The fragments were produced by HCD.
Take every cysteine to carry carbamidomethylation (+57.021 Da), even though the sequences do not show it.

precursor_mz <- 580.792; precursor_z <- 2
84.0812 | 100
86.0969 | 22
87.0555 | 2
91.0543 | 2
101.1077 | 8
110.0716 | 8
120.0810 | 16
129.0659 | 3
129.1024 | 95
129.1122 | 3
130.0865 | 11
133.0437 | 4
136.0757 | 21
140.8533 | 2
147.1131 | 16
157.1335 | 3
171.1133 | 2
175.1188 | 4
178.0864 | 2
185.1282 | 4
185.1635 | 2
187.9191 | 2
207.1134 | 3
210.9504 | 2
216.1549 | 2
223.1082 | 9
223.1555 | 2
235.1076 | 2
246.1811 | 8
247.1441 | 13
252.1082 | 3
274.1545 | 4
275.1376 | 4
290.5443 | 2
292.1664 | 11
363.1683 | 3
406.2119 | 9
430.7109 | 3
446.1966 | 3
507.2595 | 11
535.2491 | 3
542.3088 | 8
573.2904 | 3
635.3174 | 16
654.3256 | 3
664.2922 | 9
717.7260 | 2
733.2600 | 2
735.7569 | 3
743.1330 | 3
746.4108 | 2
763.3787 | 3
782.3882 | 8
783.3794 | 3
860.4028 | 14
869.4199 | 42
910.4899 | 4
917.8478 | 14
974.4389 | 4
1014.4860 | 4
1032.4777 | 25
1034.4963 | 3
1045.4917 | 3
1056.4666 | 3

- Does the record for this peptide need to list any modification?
  No reportable modification.

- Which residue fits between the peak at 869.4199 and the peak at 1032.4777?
  They sit 163.0578 apart, and that matches tyrosine (Y) (residue mass 163.0633).

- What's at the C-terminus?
  Lysine, written K.

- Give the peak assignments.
  imm K-NH3 84.0812
y1-H2O 129.1024
y8 869.4199
y9 1032.4777
imm Y 136.0757
y1 147.1131
y6 635.3174
imm F 120.0810
b2 292.1664
y1-NH3 130.0865
y4 507.2595
y3 406.2119
y7 782.3882
y2 246.1811
a1 101.1077
imm C(cam) 133.0437
b2-H2O 274.1545
b2-NH3 275.1376
int(SFGA) 363.1683
b6 654.3256

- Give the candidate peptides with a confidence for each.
  KYSFGATCVK
Estimated confidence: 0.99

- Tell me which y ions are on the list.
  y1, y2, y3, y4, y6, y7, y8 and y9.

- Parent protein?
  Epidermal growth factor receptor (EGFR, P00533), residues 284 to 293.